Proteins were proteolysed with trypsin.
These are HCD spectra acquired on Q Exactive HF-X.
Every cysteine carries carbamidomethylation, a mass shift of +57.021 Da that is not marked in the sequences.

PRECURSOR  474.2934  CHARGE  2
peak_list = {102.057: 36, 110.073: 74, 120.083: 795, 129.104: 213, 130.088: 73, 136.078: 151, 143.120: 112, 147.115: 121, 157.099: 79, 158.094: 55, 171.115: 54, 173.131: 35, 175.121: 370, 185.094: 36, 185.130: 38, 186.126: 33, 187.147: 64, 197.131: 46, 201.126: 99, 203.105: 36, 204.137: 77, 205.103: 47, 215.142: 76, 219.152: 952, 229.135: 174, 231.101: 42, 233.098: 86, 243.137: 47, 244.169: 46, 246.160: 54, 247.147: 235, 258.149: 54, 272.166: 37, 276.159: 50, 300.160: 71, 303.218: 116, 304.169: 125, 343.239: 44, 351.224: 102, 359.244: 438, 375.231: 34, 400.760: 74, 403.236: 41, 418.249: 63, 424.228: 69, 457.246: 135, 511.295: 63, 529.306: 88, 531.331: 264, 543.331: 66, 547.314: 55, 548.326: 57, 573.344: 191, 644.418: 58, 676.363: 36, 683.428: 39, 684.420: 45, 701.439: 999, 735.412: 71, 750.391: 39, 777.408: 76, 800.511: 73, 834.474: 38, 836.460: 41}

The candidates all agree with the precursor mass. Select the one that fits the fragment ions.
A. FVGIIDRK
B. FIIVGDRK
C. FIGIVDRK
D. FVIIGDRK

Best fit: A
The number of matched b and y ions is 11 for A, 5 for B, 5 for C and 8 for D.

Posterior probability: 0.99
Peak labels:
imm(F) 120.083
y1-H2O 129.104
y1-NH3 130.088
int GI-CO 143.120
y1 147.115
int VG 157.099
int GI 171.115
a2 219.152
b2-H2O 229.135
b2 247.147
y2 303.218
b3 304.169
y6 2+ 351.224
y7 2+ 400.760
y3 418.249
y4 531.331
y5 644.418
y6-H2O 683.428
y6 701.439
y7 800.511
Probable second peptide in the scan: KAIDTITETAVEK (3+, m/z 473.60): y2 276.159, y3 375.231, b5 529.306, y5 547.314, y6 676.363, y7 777.408